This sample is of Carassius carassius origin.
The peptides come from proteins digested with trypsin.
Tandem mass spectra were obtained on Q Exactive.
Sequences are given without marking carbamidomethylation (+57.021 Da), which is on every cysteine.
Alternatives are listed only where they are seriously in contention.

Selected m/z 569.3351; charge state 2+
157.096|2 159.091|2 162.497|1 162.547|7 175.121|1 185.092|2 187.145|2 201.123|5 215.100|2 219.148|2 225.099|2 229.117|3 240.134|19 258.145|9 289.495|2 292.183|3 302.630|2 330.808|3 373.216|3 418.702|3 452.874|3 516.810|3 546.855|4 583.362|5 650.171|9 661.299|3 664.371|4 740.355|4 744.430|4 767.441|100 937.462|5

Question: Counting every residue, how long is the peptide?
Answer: 11 residues long.

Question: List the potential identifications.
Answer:
- GSLIPSPLPTR	98%

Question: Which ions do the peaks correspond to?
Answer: 767.441 = y7+ | 240.134 = b3-H2O+ | 258.145 = b3+ | 583.362 = y5+ | 201.123 = int SL | 373.216 = y3+ | 292.183 = y5++ | 185.092 = int PS | 157.096 = int PS-CO | 175.121 = y1+

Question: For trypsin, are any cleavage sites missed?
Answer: Missed cleavages: none.